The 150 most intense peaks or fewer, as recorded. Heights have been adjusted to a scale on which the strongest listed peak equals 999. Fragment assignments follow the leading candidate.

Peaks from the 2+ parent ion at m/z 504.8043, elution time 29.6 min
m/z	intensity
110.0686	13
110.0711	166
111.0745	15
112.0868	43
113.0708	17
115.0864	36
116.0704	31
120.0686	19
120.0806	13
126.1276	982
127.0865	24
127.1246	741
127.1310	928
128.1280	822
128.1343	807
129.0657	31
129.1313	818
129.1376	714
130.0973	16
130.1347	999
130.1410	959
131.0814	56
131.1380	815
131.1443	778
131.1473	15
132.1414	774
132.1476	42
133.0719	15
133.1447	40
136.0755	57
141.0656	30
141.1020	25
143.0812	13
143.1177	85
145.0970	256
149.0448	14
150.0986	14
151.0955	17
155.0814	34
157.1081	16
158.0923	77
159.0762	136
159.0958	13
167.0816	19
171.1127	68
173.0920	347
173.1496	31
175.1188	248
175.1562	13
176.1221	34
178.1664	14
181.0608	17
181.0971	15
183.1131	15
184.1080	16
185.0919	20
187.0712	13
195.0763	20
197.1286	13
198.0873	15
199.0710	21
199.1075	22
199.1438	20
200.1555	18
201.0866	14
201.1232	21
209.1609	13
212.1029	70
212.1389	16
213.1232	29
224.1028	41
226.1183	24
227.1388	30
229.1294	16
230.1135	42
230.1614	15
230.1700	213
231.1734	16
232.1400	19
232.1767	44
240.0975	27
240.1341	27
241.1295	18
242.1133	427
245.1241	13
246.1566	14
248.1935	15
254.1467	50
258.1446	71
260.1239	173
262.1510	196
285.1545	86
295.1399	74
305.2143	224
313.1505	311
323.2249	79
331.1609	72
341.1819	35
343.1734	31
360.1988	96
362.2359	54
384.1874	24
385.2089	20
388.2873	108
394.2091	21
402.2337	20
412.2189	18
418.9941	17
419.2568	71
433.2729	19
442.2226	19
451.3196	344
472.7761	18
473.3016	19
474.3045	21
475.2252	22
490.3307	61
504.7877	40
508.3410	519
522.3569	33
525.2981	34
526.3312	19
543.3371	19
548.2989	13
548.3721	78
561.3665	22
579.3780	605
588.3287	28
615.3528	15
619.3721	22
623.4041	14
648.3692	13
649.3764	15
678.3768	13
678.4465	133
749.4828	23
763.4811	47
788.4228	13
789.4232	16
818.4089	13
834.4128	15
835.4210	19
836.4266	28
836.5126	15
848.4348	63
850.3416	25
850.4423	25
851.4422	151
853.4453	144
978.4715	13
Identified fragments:
451.3196	y1
508.3410	y2
579.3780	y3
678.4465	y4
749.4828	y5
836.5126	y6
173.0920	b2
260.1239	b3
331.1609	b4
490.3307	y2-H2O
561.3665	y3-H2O
155.0814	b2-H2O
242.1133	b3-H2O
313.1505	b4-H2O
412.2189	b5-H2O
145.0970	a2
129.0657	AG internal
131.0814	AS-CO internal
141.0656	AS-H2O internal
143.1177	AV-CO internal
159.0762	AS internal
171.1127	AV internal
212.1029	ASA-H2O internal
230.1135	ASA internal
240.1341	SAV-H2O internal
258.1446	SAV internal
305.2143	tag ion
126.1276	reporter
127.1246	reporter
127.1310	reporter
128.1280	reporter
128.1343	reporter
129.1313	reporter
129.1376	reporter
130.1347	reporter
130.1410	reporter
131.1380	reporter
131.1443	reporter
131.1473	reporter
132.1414	reporter
132.1476	reporter
133.1447	reporter
First choice: TASAVAGK[TMTpro] - confident, 99%
PTMs: a TMTpro tag on K8; Elemental formula: C37[13C]7H78N10[15N]2O14; Precursor mass error: +0.4 ppm; Protein: 26S proteasome non-ATPase regulatory subunit 1 (Psmd1, Q3TXS7); Organism: Mus musculus

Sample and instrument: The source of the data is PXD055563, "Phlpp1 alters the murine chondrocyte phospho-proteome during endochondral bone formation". Organism of origin: Mus musculus. Recorded for this sample: material: chondrocytes; extract: total protein (unenriched); fraction: 06. Digestion: trypsin. MS instrument: Orbitrap Fusion Lumos.